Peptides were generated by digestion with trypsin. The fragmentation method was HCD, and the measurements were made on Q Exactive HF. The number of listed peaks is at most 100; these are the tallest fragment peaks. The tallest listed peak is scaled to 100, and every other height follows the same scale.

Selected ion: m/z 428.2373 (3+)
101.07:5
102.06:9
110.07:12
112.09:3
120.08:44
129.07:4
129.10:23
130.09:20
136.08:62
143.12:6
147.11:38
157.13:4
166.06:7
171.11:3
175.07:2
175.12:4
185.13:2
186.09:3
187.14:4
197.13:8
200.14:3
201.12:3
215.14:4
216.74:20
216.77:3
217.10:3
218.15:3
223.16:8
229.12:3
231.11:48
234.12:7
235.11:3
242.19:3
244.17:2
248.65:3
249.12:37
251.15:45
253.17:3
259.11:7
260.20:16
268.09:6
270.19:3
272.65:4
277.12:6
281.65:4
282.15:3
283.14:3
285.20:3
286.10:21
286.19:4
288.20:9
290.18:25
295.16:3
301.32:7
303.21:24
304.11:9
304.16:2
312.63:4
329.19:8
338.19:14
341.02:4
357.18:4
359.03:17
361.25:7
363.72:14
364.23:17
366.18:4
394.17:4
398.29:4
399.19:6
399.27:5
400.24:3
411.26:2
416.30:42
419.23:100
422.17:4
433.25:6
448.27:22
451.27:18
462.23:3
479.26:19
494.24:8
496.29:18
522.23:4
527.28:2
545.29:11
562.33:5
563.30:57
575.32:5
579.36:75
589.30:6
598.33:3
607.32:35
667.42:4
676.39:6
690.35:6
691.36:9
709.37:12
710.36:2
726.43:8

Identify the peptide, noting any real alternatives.
LHIDQIDSTLK, 99%

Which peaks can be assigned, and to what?
y5 (563.30), b2 (251.15), y1 (147.11), b5 (607.32), y1-H2O (129.10), y4 (448.27), internal DST-H2O (286.10), y1-NH3 (130.09), b4 (479.26), a4 (451.27), b3 (364.23), y2 (260.20), imm(H) (110.07), y5-H2O (545.29), internal DST (304.11), internal HIDQ (494.24), a2 (223.16), y3 (361.25), b5-H2O (589.30), y6 (676.39), imm(Q) (101.07), internal IDQ (357.18), internal HID (366.18), b5-H2O++ (295.16), y2-H2O (242.19), y5++ (282.15), b5++ (304.16)

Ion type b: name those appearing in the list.
b2, b3, b4 and b5.